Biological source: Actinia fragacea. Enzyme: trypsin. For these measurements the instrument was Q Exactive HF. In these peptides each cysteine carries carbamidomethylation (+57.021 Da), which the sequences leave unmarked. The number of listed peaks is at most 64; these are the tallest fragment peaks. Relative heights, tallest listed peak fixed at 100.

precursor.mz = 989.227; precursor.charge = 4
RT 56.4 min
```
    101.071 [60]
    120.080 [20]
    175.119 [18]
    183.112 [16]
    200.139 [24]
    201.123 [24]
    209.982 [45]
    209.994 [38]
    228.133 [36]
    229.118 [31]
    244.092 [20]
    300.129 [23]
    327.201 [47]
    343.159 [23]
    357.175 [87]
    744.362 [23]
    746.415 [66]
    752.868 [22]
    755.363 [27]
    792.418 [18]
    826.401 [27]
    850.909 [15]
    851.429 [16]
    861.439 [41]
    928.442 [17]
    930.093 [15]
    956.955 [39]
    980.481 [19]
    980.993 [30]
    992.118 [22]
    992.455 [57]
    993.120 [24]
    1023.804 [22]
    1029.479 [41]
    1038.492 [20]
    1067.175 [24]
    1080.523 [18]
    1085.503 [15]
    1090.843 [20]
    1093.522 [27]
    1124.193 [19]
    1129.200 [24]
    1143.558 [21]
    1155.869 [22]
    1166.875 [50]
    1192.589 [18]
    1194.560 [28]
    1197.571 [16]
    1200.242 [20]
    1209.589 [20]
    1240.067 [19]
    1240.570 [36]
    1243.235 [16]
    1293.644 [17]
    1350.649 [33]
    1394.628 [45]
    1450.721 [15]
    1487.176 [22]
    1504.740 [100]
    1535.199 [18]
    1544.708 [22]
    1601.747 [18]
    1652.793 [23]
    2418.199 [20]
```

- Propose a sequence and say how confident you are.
  IDQVNNAIIWGNHSSTQYPDVNHGTVTMNGSEVSIR
Assignment confidence: secure

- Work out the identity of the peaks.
  101.07 (imm. Q), 175.12 (y1), 201.12 (a2), 229.12 (b2), 300.13 (internal NNA), 343.16 (internal DQV), 357.18 (b3), 744.36 (y14^2+), 755.36 (b7), 850.91 (y16^2+), 851.43 (b8-NH3), 861.44 (y8), 956.96 (y18^2+), 1029.48 (y28^3+), 1038.49 (y19^2+), 1067.18 (y29^3+), 1090.84 (y30^3+), 1093.52 (y10), 1166.88 (y32^3+), 1192.59 (y11), 1240.07 (y23^2+), 1240.57 (y23^2+ isotope), 1293.64 (y12), 1350.65 (y13), 1487.18 (y27^2+), 1535.20 (y28-NH3^2+), 1601.75 (y15)

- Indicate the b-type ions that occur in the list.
  b2, b3 and b7.